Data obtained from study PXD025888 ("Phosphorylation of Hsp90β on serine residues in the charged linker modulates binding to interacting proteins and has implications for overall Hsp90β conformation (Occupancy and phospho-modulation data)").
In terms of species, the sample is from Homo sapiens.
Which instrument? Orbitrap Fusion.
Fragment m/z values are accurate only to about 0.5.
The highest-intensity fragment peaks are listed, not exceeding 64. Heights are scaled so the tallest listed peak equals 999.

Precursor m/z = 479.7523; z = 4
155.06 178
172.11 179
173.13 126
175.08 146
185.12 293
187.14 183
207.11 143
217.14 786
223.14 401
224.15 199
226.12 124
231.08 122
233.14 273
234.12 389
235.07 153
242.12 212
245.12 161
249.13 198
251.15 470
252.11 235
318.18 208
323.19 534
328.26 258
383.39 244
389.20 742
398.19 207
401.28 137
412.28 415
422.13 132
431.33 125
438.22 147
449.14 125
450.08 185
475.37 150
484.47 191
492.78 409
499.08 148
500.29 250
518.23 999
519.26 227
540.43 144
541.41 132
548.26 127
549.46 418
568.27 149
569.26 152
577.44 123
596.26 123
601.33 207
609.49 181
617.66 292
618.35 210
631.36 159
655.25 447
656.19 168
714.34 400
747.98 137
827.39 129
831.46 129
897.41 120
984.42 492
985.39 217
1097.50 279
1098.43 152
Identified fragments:
518.23	y4
389.20	y3
984.42	y8
655.25	y5
549.46	y9^2
412.28	y10^3
492.78	y8^2
234.12	b2-18
185.12	y1
617.66	y10^2
1097.50	y9
328.26	y5^2
519.26	y4 M+1
985.39	y8 M+1
242.12	y2
155.06	b3^2
656.19	y5 M+1
631.36	b11^2
1098.43	y9 M+1
569.26	b5
475.37	precursor-18^4
747.98	y12^2
422.13	b4
449.14	y7^2
897.41	y7
Shortlist: {"DK[+8.0142]GIFLHLSNQHEFGR[+10.0083]": "99%"}
Chemical formula: C73[13C]12H128N20[15N]6O24
Precursor error: -1.0 ppm
Bond coverage: 12 of 15
Protein match: Multifunctional procollagen lysine hydroxylase and glycosyltransferase LH3 (PLOD3, O60568)
Location: 499-514
Taxon: Homo sapiens
Order taken from the database: D1-G3, N10-Q11